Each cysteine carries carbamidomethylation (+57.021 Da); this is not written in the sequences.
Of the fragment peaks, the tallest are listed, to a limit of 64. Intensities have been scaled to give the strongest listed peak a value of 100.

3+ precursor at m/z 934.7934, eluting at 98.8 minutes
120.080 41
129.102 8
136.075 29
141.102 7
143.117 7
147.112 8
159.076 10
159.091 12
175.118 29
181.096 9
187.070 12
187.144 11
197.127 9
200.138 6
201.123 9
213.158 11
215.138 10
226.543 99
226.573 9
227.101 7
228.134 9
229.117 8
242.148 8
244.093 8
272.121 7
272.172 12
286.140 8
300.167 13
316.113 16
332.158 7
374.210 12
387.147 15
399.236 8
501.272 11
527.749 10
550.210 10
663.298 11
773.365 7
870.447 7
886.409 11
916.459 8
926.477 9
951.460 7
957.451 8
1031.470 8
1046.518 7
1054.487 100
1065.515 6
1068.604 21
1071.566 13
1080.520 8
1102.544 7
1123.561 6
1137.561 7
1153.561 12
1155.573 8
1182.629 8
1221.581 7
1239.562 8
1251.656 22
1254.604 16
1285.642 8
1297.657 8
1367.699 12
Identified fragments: {"120.08": "immonium F", "136.08": "immonium Y", "159.08": "a2", "175.12": "y1", "187.07": "b2", "187.14": "int IT-CO", "197.13": "int VP", "201.12": "int TV", "213.16": "int VI", "215.14": "int IT", "272.12": "int AEA", "286.14": "int DAV", "316.11": "b3", "332.16": "int PAY", "374.21": "y3", "387.15": "b4", "527.75": "y9^2", "550.21": "b5", "663.30": "b6", "886.41": "y7", "957.45": "y8", "1031.47": "b10-H2O", "1054.49": "y9", "1153.56": "y10", "1254.60": "y11", "1367.70": "y12"}
Sequence: DAEAYLGETVTDAVITVPAYFSDAQR, fairly high
PTMs: none
Elemental formula: C124H188N30O44
Calculated monoisotopic mass: 2801.3396 Da
Mass error: +6.7 ppm
Bond coverage: 13 of 25
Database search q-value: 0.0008
Precursor neutral mass: 2801.358 Da
Order not shown by the fragments: D1-A2, G7-V14, Y20-D23, A24-Q25

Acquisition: Proteins were digested with trypsin. What were the spectra measured on? Orbitrap Exploris 480.